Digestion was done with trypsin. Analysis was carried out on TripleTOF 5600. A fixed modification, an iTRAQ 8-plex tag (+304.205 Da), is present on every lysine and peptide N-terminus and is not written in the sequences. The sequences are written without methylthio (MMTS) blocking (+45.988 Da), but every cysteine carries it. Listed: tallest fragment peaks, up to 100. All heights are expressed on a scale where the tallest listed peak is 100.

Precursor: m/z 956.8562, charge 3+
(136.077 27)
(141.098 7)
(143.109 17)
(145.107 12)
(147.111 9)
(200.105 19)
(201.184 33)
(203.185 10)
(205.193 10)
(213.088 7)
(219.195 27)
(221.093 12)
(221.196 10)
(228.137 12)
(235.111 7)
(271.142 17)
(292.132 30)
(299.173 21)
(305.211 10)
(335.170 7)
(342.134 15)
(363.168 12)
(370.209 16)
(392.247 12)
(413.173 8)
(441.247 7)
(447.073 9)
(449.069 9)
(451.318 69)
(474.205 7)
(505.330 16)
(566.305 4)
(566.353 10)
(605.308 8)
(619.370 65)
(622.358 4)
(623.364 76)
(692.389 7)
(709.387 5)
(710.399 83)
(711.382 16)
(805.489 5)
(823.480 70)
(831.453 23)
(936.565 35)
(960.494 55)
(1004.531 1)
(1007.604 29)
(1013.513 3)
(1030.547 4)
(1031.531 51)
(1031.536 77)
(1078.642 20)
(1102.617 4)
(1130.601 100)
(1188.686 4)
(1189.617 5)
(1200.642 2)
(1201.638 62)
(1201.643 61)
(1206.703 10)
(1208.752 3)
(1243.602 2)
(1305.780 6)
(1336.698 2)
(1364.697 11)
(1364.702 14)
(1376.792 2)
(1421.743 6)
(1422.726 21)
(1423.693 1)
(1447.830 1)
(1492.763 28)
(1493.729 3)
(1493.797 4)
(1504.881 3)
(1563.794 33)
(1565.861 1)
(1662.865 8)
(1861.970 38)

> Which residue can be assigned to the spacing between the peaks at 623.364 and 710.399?
Observed 87.035, residue mass 87.032, matched to serine (S).

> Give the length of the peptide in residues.
23 amino acid residues.

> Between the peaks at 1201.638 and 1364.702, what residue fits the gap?
The gap is 163.064, which matches tyrosine (Y), residue mass 163.063.

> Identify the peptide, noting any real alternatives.
SINPDEAVAYGAAVQAAILSGDK, 0.99

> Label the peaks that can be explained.
136.08 (immonium Y), 200.11 (internal-QA), 213.09 (internal-PD), 221.09 (internal-YG), 271.14 (internal-QAA), 299.17 (internal-AVQ), 305.21 (intact tag), 363.17 (internal-AYGA), 370.21 (internal-AAVQ), 392.25 (b1), 451.32 (y1), 505.33 (b2), 566.35 (y2), 619.37 (b3), 623.36 (y3), 692.39 (y4-H2O), 710.40 (y4), 823.48 (y5), 831.45 (b5), 936.57 (y6), 960.49 (b6), 1007.60 (y7), 1013.51 (b7-H2O), 1031.53 (b7), 1078.64 (y8), 1130.60 (b8), 1188.69 (y9-H2O), 1201.64 (b9), 1206.70 (y9), 1305.78 (y10), 1336.70 (a10), 1364.70 (b10), 1376.79 (y11), 1421.74 (b11), 1447.83 (y12), 1492.76 (b12), 1504.88 (y13), 1563.79 (b13), 1662.87 (b14), 1861.97 (b16)

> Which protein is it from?
Heat shock cognate 71 kDa protein (HSPA8, P11142), residues 362 to 384.

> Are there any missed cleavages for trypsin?
No missed sites.

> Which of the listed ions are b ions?
b1, b2, b3, b5, b6, b7, b8, b9, b10, b11, b12, b13, b14 and b16.

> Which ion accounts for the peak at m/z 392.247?
Assignment for m/z 392.247: b1, i.e. the first residue (S), charge 1+.